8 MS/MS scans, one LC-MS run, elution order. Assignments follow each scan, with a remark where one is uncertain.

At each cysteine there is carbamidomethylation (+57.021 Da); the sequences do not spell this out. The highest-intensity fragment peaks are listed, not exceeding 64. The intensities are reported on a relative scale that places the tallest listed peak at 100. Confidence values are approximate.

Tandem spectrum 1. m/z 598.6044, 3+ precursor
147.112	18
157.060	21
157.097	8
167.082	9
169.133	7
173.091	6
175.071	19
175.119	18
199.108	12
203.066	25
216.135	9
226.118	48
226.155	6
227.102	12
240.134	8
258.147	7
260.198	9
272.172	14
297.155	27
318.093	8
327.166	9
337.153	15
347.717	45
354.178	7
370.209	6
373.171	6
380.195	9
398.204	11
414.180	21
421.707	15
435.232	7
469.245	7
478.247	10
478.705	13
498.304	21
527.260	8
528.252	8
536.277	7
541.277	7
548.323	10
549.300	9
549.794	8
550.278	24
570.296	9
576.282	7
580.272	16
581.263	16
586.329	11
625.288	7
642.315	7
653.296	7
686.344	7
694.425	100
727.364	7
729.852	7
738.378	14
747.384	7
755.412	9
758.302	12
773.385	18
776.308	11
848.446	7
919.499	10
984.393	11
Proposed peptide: SDDSKSSS(ph)PEPVTHLK
Posterior probability: 0.50
Also possible: SDDSKSS(ph)SPEPVTHLK, 0.15; SDDSKS(ph)SSPEPVTHLK, 0.10; SDDS(ph)KSSSPEPVTHLK, 0.10
The site of the modification is ambiguous.
Explained peaks for the first candidate: 694.425 is y6; 347.717 is y6²⁺; 203.066 is b2; 498.304 is y4; 175.071 is a2; 147.112 is y1; 776.308 is b8-H3PO4; 548.323 is int(PVTHL); 260.198 is y2; 318.093 is b3; 747.384 is y14-H3PO4²⁺; 686.344 is y12-H2O²⁺; 435.232 is int(PVTH); 729.852 is y13-H2O²⁺

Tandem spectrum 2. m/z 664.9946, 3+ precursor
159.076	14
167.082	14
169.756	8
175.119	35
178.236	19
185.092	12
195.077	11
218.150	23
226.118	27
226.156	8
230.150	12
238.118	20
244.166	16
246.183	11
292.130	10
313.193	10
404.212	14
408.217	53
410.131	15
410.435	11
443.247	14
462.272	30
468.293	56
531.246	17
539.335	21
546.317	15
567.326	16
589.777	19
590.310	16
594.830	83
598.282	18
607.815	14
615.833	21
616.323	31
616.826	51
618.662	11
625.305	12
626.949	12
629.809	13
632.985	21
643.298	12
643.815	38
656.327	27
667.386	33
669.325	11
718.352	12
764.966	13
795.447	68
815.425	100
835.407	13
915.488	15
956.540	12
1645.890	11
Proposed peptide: SASS(ph)PKPDTKVPQATAEAK
Posterior probability: 0.30
Also possible: SASSPKPDT(ph)KVPQATAEAK, 0.20; SAS(ph)SPKPDTKVPQATAEAK, 0.05; something unlisted, 0.45
The site of the modification is ambiguous.
Explained peaks for the first candidate: 815.425 is y8; 408.217 is y8²⁺; 218.150 is y2; 589.777 is b11²⁺; 598.282 is int(PQATAE); 590.310 is y6; 159.076 is b2

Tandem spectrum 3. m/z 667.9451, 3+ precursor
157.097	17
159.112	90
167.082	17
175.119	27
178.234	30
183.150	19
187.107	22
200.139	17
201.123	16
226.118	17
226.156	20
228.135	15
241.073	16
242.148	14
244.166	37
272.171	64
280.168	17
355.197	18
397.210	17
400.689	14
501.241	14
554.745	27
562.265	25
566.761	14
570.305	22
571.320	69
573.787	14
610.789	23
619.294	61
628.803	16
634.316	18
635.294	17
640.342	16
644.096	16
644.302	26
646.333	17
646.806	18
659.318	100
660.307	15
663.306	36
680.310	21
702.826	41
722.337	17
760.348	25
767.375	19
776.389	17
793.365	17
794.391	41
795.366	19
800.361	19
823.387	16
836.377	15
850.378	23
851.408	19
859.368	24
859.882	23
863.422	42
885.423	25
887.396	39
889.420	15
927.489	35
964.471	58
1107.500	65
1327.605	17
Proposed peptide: SVS(ph)EDSPLGYSHTEGNSR
Posterior probability: 0.95
Modifications: phosphorylation on S3; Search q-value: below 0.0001; Residues whose order the peaks leave open: S1-V2, S3-E4, G9-Y10, E14-S17
Explained peaks: 659.318 is y12²⁺; 159.112 is a2; 1107.500 is y10; 702.826 is y13²⁺; 887.396 is y8; 663.306 is y6; 175.119 is y1; 760.348 is y14²⁺; 562.265 is y5; 859.368 is y16-H3PO4²⁺; 610.789 is y11²⁺; 187.107 is b2; 800.361 is y7; 355.197 is int(SPLG); 635.294 is parent-H3PO4³⁺; 400.689 is y7²⁺

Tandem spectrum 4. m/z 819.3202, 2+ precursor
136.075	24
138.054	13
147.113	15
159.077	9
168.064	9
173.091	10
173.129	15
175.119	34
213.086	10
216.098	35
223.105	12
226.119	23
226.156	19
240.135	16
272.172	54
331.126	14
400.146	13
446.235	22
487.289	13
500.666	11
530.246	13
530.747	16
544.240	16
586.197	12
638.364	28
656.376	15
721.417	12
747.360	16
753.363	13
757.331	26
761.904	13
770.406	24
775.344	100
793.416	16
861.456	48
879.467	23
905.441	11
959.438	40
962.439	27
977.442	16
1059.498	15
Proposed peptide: SQDS(ph)YPGS(ph)PSLSPR
Posterior probability: 0.45
Also possible: SQDS(ph)YPGSPSLS(ph)PR, 0.40; SQDS(ph)YPGSPS(ph)LSPR, 0.05
The site of the modification is ambiguous.
Explained peaks for the first candidate: 272.172 is y2; 959.438 is y9-H2O; 216.098 is b2; 175.119 is y1; 638.364 is y6-H2O; 136.075 is imm. Y; 879.467 is y9-H3PO4; 977.442 is y9; 656.376 is y6; 331.126 is b3; 400.146 is b4-H3PO4

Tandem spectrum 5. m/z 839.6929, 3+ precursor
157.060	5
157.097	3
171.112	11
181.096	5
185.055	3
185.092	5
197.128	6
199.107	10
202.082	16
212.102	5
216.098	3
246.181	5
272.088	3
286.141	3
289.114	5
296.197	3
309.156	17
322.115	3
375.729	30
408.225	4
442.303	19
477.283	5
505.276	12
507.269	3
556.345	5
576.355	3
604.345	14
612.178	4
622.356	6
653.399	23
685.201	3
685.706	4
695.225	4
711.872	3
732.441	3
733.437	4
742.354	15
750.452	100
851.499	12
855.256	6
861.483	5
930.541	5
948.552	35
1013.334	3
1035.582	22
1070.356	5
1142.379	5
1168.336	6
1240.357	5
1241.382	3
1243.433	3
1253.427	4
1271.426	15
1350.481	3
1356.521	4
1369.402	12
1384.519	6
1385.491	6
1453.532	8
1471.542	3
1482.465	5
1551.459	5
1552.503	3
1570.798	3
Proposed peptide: SNSQCDS(ph)HDEEISPTPPNPVVK
Posterior probability: 0.95
Modifications: phosphorylation on S7; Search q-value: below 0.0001; Residues whose order the peaks leave open: S1-N2, Q4-E10, P19-V20, V21-K22
Explained peaks: 750.452 is y7; 948.552 is y9; 375.729 is y7²⁺; 653.399 is y6; 1035.582 is y10; 442.303 is y4; 309.156 is int(PPN); 202.082 is b2; 1271.426 is b11-H3PO4; 604.345 is int(PPNPVV); 851.499 is y8; 1369.402 is b11; 505.276 is int(PPNPV); 171.112 is int(PT-CO); 199.107 is int(PT); 1384.519 is b12-H3PO4; 197.128 is int(PV); 930.541 is y9-H2O; 246.181 is y2; 556.345 is y5; 212.102 is int(PN); 185.092 is int(SP); 1240.357 is b10; 1142.379 is b10-H3PO4; 289.114 is b3; 181.096 is int(PT-H2O); 408.225 is int(PNPV); 685.706 is b11²⁺ 13C; 1013.334 is b9-H3PO4; 286.141 is int(SPT); 272.088 is b3-NH3; 185.055 is b2-NH3; 1471.542 is b13-H3PO4; 216.098 is int(SQ); 685.201 is b11²⁺; 296.197 is int(PVV); 157.097 is int(SP-CO); 1552.503 is b13-NH3

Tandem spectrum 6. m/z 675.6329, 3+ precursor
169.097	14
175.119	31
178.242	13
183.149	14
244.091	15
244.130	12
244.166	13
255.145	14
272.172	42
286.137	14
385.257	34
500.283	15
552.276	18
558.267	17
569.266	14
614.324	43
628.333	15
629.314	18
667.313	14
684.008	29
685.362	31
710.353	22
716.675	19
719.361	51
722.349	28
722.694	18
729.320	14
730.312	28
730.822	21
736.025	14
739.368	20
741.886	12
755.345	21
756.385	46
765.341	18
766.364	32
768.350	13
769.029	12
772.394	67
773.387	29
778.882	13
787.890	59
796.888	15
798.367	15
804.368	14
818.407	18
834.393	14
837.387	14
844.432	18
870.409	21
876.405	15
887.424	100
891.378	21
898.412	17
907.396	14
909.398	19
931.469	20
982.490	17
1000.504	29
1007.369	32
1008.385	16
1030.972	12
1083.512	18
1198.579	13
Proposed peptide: (ac)-ATDDKSS(ph)PTLDSANDLPR
Posterior probability: 0.75
Also possible: (ac)-ATDDKS(ph)SPTLDSANDLPR, 0.20
The site of the modification is ambiguous.
Explained peaks for the first candidate: 887.424 is y8; 772.394 is y7; 614.324 is y5; 272.172 is y2; 385.257 is y3; 1007.369 is b9-H2O; 685.362 is y6; 175.119 is y1; 1000.504 is y9; 982.490 is y9-H2O; 500.283 is y4; 255.145 is y2-NH3; 741.886 is y14-H3PO4²⁺

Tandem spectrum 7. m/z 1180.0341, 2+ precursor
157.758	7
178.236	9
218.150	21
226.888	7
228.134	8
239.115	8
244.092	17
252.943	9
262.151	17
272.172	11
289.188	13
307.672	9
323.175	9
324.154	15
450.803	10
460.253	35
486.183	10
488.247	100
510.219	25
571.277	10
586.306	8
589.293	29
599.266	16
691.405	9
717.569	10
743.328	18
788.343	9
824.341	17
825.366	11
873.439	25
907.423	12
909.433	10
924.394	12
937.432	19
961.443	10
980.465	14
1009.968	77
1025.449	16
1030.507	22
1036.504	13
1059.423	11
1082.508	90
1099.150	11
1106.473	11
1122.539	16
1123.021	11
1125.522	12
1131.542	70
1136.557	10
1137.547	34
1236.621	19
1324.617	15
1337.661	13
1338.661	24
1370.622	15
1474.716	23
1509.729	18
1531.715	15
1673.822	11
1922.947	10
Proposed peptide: S(ph)DVSDISTHTVTYGNIEGNAAK
Posterior probability: 0.40
Also possible: SDVS(ph)DISTHTVTYGNIEGNAAK, 0.40; SDVSDIS(ph)THTVTYGNIEGNAAK, 0.10; SDVSDIST(ph)HTVTYGNIEGNAAK, 0.05
The site of the modification is ambiguous.
Explained peaks for the first candidate: 460.253 is y5; 1137.547 is y11; 589.293 is y6; 873.439 is y9; 1474.716 is y14; 1030.507 is y20-NH3²⁺; 218.150 is y2; 937.432 is y18-NH3²⁺; 1236.621 is y12; 1025.449 is b10-H3PO4; 599.266 is b6-H3PO4; 980.465 is y19-H2O²⁺; 289.188 is y3; 1337.661 is y13; 1036.504 is y10; 924.394 is b9-H3PO4; 571.277 is y6-H2O; 486.183 is b5-H3PO4

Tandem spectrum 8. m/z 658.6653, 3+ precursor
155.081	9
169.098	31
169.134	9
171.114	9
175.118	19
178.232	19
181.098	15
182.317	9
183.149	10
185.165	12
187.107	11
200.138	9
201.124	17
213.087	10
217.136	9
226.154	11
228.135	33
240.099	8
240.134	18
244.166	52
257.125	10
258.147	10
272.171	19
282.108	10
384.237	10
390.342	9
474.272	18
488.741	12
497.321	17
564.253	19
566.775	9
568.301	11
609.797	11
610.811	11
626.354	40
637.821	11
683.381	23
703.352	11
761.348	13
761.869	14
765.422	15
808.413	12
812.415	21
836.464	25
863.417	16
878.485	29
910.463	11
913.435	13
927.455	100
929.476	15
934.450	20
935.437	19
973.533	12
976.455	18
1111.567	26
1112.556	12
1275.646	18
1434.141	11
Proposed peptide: RQVLEGEDIAYKFT(ph)PK
Posterior probability: 0.99
Modifications: phosphorylation on T14; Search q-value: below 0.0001; Residues whose order the peaks leave open: R1-V3, K12-T14, P15-K16
Explained peaks: 927.455 is b8; 244.166 is y2; 626.354 is b5; 1111.567 is b10; 836.464 is y7-H3PO4; 683.381 is b6; 812.415 is b7; 934.450 is y7; 474.272 is y4-H3PO4; 497.321 is b4; 863.417 is y6; 765.422 is y6-H3PO4; 226.154 is y2-H2O; 637.821 is b11²⁺; 384.237 is b3

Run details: The sample originates from Mus musculus. Sample conditions: strain: C57; material: sensorimotor cortex homogenate; treatment: alpha-synuclein preformed fibrils; time: 3 months post-injection; extract: phosphopeptide enrichment (PolyMAC). Proteolysis: trypsin. These are HCD spectra acquired on Orbitrap Fusion Lumos.